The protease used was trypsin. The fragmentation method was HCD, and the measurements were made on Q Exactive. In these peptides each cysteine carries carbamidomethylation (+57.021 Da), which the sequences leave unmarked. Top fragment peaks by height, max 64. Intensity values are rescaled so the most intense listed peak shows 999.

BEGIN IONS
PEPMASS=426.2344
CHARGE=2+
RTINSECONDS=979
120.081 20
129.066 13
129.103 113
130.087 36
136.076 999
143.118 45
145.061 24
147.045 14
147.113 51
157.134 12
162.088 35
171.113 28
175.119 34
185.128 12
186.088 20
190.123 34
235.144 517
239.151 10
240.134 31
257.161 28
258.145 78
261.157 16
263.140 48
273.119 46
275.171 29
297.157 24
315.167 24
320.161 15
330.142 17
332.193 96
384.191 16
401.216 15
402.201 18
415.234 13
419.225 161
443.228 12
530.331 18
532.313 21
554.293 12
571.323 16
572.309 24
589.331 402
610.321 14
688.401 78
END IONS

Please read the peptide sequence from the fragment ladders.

The precursor, m/z 426.2344 with charge state 2+, has neutral mass 850.454 Da.

Starting from water plus a proton (19.018), the y series reads from the C-terminus:
y1 147.113: +128.095 = K
y2 275.171: +128.058 = Q
y3 332.193: +57.022 = G
y4 419.225: +87.032 = S
y5 532.313: +113.088 = L/I
y6 589.331: +57.018 = G
y7 688.401: +99.070 = V
Subtract the last y ion from the whole peptide (MH+): 163.06 = Y

b ions in order from the N-terminus, measured from a proton (1.007):
b2 263.140: +262.133 = a gap (could be V + Y, in either order)
b3 320.161: +57.021 = G

Assigned peptide YVGISGQK, theoretical mass 850.455 Da. These steps cannot tell L from I.

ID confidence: 99%
Fragment annotation: 147.113 = y1 +K | 275.171 = y2 +Q | 332.193 = y3 +G | 419.225 = y4 +S | 532.313 = y5 +I | 589.331 = y6 +G | 688.401 = y7 +V | 263.140 = b2 +YV | 320.161 = b3 +G | 129.103 = y1-H2O | 130.087 = y1-NH3 | 257.161 = y2-H2O | 258.145 = y2-NH3 | 315.167 = y3-NH3 | 401.216 = y4-H2O | 402.201 = y4-NH3 | 571.323 = y6-H2O | 572.309 = y6-NH3 | 415.234 = b4-H2O | 235.144 = a2 | 143.118 = int GI-CO | 145.061 = int SG | 171.113 = int GI | 186.088 = int GQ | 273.119 = int SGQ | 136.076 = imm Y